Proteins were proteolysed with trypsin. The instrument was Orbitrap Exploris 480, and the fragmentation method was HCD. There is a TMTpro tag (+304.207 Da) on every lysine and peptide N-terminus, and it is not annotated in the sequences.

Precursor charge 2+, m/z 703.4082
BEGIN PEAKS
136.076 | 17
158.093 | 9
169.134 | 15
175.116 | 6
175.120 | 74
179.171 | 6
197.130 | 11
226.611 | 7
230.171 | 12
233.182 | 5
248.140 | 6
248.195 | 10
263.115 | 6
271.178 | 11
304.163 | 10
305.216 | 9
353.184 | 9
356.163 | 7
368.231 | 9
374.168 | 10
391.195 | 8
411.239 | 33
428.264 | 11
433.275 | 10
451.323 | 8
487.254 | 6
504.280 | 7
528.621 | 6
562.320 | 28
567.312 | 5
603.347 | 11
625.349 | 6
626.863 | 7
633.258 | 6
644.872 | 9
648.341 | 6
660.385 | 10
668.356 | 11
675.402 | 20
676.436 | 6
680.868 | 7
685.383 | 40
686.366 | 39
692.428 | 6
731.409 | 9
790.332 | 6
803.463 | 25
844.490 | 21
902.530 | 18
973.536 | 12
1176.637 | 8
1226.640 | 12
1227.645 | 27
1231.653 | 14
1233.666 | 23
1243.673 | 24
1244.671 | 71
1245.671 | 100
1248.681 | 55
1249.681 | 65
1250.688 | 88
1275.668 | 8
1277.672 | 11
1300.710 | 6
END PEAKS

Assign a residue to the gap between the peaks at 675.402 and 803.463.
Between the peaks lies a gap of 128.061, matching glutamine (Q), for which the residue mass is 128.059.

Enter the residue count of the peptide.
Length: 9 residues.

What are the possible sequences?
QELQVLSER
Reliability: 99%

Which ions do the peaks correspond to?
175.120: y1, 562.320: b2, 803.463: b4, 844.490: y7, 675.402: b3, 902.530: b5, 973.536: y8, 603.347: y5, 433.275: b1, 374.168: y3-NH3, 304.163: y2, 305.216: cleaved tag, 731.409: y6, 158.093: y1-NH3, 391.195: y3, 504.280: y4, 487.254: y4-NH3